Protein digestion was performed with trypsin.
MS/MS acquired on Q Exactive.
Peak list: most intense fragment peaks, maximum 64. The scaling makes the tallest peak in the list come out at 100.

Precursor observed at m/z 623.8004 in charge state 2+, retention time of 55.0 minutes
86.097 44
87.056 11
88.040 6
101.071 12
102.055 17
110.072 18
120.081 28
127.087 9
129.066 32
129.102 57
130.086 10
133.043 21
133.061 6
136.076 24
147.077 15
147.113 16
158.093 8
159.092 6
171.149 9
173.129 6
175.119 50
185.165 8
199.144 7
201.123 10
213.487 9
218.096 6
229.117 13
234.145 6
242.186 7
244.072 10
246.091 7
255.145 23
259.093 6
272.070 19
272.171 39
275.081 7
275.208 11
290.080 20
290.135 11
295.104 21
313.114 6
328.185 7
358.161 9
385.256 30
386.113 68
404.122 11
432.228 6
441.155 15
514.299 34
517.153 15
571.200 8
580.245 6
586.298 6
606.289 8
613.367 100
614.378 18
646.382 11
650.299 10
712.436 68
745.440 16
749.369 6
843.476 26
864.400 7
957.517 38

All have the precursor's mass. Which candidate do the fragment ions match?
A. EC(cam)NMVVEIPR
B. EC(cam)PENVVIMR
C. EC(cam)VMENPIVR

EC(cam)NMVVEIPR, labeled A. Looking at matched b and y ions, we get 10 for A, 3 for B and 3 for C.

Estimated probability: 99%
Peak labels: {"175.119": "y1 +R", "272.171": "y2 +P", "385.256": "y3 +I", "514.299": "y4 +E", "613.367": "y5 +V", "712.436": "y6 +V", "843.476": "y7 +M", "957.517": "y8 +N", "290.080": "b2 +EC(cam)", "404.122": "b3 +N", "158.093": "y1-NH3", "255.145": "y2-NH3", "272.070": "b2-H2O", "386.113": "b3-H2O", "517.153": "b4-H2O", "102.055": "a1", "171.149": "internal VV-CO", "199.144": "internal VV", "201.123": "internal VE-CO", "218.096": "internal NM-CO", "229.117": "internal VE", "246.091": "internal NM", "275.081": "internal C(cam)N", "328.185": "internal VVE", "86.097": "imm(L/I)", "87.056": "imm(N)", "133.043": "imm(C(cam))"}